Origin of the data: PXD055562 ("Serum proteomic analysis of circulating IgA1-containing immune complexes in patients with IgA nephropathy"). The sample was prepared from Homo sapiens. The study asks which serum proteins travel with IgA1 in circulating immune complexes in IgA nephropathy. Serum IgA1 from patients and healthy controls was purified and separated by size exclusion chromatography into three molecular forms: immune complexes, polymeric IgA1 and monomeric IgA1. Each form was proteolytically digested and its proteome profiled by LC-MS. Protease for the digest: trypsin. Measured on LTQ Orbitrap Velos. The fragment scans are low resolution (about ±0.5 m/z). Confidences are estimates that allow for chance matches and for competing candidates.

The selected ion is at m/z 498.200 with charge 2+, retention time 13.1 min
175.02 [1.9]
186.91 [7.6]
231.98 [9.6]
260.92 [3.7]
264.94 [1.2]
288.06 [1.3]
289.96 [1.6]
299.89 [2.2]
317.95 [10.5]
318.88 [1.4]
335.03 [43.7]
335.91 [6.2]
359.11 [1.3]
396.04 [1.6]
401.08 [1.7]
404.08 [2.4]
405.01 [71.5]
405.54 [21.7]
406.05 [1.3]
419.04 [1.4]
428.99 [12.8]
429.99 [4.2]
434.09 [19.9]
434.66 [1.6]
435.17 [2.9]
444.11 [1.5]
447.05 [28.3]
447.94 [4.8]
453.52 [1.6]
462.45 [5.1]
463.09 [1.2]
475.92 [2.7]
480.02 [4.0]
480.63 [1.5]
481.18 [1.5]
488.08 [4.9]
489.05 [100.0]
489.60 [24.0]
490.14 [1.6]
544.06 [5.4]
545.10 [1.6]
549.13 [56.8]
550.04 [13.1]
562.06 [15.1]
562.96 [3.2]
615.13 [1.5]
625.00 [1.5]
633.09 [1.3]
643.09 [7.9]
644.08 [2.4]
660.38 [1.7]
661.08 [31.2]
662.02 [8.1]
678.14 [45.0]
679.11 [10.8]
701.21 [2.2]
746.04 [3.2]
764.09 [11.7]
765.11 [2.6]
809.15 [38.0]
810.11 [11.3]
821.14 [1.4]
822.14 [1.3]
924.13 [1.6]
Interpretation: ADMEDVCGR (very high)
Modified residues: none
Calculated monoisotopic mass: 994.3848 Da
Bonds covered: 7 of 8
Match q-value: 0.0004
From protein: Apolipoprotein E (APOE, P02649)
Location: 124-132
Precursor neutral mass: 994.385 Da
Cleavage: one end was not made by the enzyme
Residues the ladder does not order: G8-R9
Ions assigned: 186.91 b2, 231.98 y2, 299.89 b3-H2O, 317.95 b3, 335.03 y3, 405.01 y7 2+, 428.99 b4-H2O, 434.09 y4, 447.05 b4, 447.94 b4 13C, 462.45 y8 2+, 489.05 parent-H2O 2+, 544.06 b5-H2O, 545.10 b5-H2O 13C, 549.13 y5, 550.04 y5 13C, 562.06 b5, 562.96 b5 13C, 643.09 b6-H2O, 644.08 b6-H2O 13C, 661.08 b6, 662.02 b6 13C, 678.14 y6, 679.11 y6 13C, 746.04 b7-H2O, 764.09 b7, 765.11 b7 13C, 809.15 y7, 810.11 y7 13C